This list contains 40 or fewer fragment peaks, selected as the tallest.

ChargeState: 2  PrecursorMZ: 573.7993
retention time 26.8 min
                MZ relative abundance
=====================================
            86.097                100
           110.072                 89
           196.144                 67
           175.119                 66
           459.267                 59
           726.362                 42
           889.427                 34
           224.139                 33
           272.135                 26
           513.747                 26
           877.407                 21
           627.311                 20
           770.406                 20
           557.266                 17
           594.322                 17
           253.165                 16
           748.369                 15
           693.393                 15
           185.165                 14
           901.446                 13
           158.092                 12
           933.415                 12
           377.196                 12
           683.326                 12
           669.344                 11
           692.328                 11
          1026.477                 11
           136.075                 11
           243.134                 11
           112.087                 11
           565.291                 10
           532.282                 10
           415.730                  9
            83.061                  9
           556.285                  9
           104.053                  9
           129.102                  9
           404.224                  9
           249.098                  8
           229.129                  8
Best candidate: LREELEMAR
ID confidence: low
Close rivals: LREEIEMAR [low]
These differ only by I and L, which have the same mass.
Measured neutral mass: 1145.584 Da
Peaks accounted for (best match): imm. L/I (86.097), imm. M (104.053), imm. R-17 (112.087), y(1)-17 (158.092), y(1) (175.119), y(2)-17 (229.129), b(2)-17 (253.165), y(3) (377.196), p-17^2+ (565.291), y(6) (748.369), b(6) (770.406), y(7) (877.407), b(7) (901.446)

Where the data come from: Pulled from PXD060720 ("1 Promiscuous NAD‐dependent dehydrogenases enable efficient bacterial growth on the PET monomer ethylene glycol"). The origin of the sample is Paracoccus denitrificans SD1. Recorded for this sample: material: cells. Protease for the digest: trypsin. Recorded with HCD fragmentation (instrument: Orbitrap Exploris 480).